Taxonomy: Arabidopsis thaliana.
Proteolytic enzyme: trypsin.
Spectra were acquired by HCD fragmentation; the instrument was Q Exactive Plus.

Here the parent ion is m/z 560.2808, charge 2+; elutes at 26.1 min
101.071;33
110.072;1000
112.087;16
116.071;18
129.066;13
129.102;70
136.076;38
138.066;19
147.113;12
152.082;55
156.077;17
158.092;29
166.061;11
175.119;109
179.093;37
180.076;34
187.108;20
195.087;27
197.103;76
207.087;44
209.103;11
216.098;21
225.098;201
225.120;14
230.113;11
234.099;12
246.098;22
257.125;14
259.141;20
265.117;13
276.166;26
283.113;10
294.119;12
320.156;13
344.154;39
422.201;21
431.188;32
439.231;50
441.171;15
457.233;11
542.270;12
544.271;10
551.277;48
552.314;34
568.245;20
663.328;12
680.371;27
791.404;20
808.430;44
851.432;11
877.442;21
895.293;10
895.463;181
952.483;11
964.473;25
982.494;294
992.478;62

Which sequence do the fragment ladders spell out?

The precursor at m/z 560.2808, charge 2+, has a neutral mass of 1118.547 Da.

y series read C-terminus first; origin at water plus a proton (19.018):
y1 175.119: +156.101 = R
y2 276.166: +101.047 = T
y3 439.231: +163.065 = Y
y4 552.314: +113.083 = L/I
y5 680.371: +128.057 = Q
y6 808.430: +128.059 = Q
y7 895.463: +87.033 = S
y8 982.494: +87.031 = S
From the final y ion to the full peptide (MH+): 137.06 = H

In the b series, reading runs from the N-terminus and begins at a proton (1.007):
b2 225.098: +224.091 = a gap, perhaps H + S
b? 568.245: +343.147 = a gap, left open

The sequence assigned to this spectrum is HSSQQIYTR, and its computed mass is 1118.547 Da. The ladders do not distinguish L from I.

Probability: 99%
What each peak is: y1 175.119 | y2 276.166 | y3 439.231 | y4 552.314 | y5 680.371 | y6 808.430 | y7 895.463 | y8 982.494 | b2 225.098 | b5 568.245 | y1-17 158.092 | y2-17 259.141 | y3-17 422.201 | y6-17 791.404 | b2-18 207.087 | b3-18 294.119 | a2 197.103 | precursor-18(2+) 551.277 | SQ internal 216.098 | QQ internal 257.125 | YT internal 265.117 | SQQ internal 344.154 | SSQQ internal 431.188 | Imm-Q 101.071 | Imm-H 110.072 | Imm-R-17 112.087 | Imm-Y 136.076